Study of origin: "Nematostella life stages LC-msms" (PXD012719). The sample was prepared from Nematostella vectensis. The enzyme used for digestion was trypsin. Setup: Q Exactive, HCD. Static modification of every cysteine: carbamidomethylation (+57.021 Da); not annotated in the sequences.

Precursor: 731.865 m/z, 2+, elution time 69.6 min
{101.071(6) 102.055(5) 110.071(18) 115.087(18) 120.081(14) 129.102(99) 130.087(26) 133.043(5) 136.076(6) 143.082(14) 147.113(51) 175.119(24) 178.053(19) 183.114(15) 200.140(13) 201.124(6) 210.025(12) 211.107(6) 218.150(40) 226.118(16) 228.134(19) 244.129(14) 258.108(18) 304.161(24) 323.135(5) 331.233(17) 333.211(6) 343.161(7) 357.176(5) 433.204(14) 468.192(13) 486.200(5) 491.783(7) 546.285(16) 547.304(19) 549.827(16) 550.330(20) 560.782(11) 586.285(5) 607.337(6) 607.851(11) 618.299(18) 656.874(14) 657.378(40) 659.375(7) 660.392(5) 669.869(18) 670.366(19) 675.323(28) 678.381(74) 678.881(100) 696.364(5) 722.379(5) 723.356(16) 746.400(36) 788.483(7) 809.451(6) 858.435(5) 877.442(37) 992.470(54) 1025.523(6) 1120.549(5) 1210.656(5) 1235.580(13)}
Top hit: LNDKDMSLLEER
Confidence: 99%
Modifications: none; Formula: C60H103N17O23S; Explained intensity: 30%; Bonds covered: 11 of 11; From protein: TOG domain-containing protein (NEMVEDRAFT_v1g183698, A7RZB8); Residues: 1377-1388; Species: Nematostella vectensis; Precursor neutral mass: 1461.715 Da; Residues whose order the peaks leave open: none
What each peak is: 175.119 = y1; 304.161 = y2; 433.204 = y3; 546.285 = y4; 659.375 = y5; 746.400 = y6; 877.442 = y7; 992.470 = y8; 1120.549 = y9; 560.782 = y9^2+; 1235.580 = y10; 618.299 = y10^2+; 675.323 = y11^2+; 228.134 = b2; 343.161 = b3; 586.285 = b5; 211.107 = b2-17; 200.140 = a2; 723.356 = precursor-17^2+; 102.055 = imm. E